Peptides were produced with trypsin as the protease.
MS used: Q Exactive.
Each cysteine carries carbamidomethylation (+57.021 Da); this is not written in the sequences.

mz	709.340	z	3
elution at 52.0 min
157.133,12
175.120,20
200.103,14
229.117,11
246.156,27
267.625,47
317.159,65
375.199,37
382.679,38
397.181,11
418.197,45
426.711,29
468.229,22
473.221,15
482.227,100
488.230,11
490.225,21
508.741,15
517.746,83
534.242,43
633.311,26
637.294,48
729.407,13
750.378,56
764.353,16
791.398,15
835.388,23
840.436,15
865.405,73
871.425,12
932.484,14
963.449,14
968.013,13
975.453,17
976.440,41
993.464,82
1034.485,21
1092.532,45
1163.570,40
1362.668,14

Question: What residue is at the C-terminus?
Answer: Arginine, i.e. R.

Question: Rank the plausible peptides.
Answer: HSTAHVMAQAVQDLFDEAR
Est. probability: 0.99

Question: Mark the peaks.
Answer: 175.120 -> y1; 200.103 -> internal-AQ; 229.117 -> internal-DL; 246.156 -> y2; 267.625 -> b5++; 317.159 -> b6++; 375.199 -> y3; 382.679 -> b7++; 397.181 -> b4; 418.197 -> b8++; 473.221 -> b9-H2O++; 482.227 -> b9++; 488.230 -> y8-H2O++; 490.225 -> y4; 508.741 -> b10-H2O++; 517.746 -> b10++; 534.242 -> b5; 633.311 -> b6; 637.294 -> y5; 750.378 -> y6; 764.353 -> b7; 835.388 -> b8; 865.405 -> y7; 963.449 -> b9; 975.453 -> y8-H2O; 993.464 -> y8; 1034.485 -> b10; 1092.532 -> y9; 1163.570 -> y10; 1362.668 -> y12